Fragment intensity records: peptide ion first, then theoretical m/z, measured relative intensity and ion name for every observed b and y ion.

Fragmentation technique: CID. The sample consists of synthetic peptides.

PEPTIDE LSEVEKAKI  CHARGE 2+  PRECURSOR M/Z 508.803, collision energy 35
201.123;0.231 (b2)
230.168;0.020 (y4²⁺)
260.197;0.141 (y2)
330.166;0.024 (b3)
331.234;0.014 (y3)
344.224;0.024 (y6²⁺)
379.208;0.016 (b7²⁺)
408.745;1.000 (y7²⁺)
443.256;0.503 (b8²⁺)
452.261;0.910 (y8²⁺)
459.329;0.027 (y4)
558.277;0.111 (b5)
588.372;0.004 (y5)
686.372;0.106 (b6)
687.440;0.034 (y6)
757.409;0.626 (b7)
816.483;0.218 (y7)
885.504;0.199 (b8)
903.515;0.042 (y8)

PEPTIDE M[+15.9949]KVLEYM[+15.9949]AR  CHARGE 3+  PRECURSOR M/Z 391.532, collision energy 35
123.582;0.001 (y2²⁺)
175.119;0.111 (y1)
197.099;0.062 (y3²⁺)
244.649;0.066 (b4²⁺)
246.156;0.509 (y2)
276.138;0.084 (b2)
278.631;0.888 (y4²⁺)
309.170;0.552 (b5²⁺)
343.152;0.172 (y5²⁺)
375.206;0.183 (b3)
390.702;0.005 (b6²⁺)
393.191;0.022 (y3)
399.694;0.082 (y6²⁺)
449.229;0.137 (y7²⁺)
488.290;0.239 (b4)
499.738;0.064 (b8²⁺)
513.276;0.260 (y8²⁺)
556.255;1.000 (y4)
617.333;0.416 (b5)
685.297;0.138 (y5)
780.396;0.037 (b6)
798.381;0.006 (y6)
897.450;0.001 (y7)
1025.545;0.001 (y8)

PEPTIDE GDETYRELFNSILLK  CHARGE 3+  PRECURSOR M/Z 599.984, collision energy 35
173.056;0.040 (b2)
187.144;0.021 (y3²⁺)
260.197;0.092 (y2)
287.202;0.013 (y5²⁺)
302.098;0.095 (b3)
344.224;0.060 (y6²⁺)
361.659;0.060 (b6²⁺)
373.281;0.153 (y3)
403.146;0.078 (b4)
417.758;0.255 (y7²⁺)
426.180;0.062 (b7²⁺)
474.300;0.187 (y8²⁺)
482.722;0.782 (b8²⁺)
486.365;0.236 (y4)
556.256;0.769 (b9²⁺)
566.209;0.125 (b5)
573.397;0.628 (y5)
613.278;0.089 (b10²⁺)
616.872;0.301 (y10²⁺)
656.794;0.057 (b11²⁺)
687.440;0.850 (y6)
698.403;0.781 (y11²⁺)
713.336;0.116 (b12²⁺)
722.310;0.048 (b6)
748.927;0.884 (y12²⁺)
769.878;0.174 (b13²⁺)
813.448;0.852 (y13²⁺)
826.420;0.268 (b14²⁺)
834.508;1.000 (y7)
851.353;0.140 (b7)
870.962;0.037 (y14²⁺)
947.592;0.073 (y8)
964.437;0.240 (b8)
1076.635;0.022 (y9)
1111.505;0.023 (b9)
1312.580;0.002 (b11)
1395.799;0.003 (y11)
1538.749;0.004 (b13)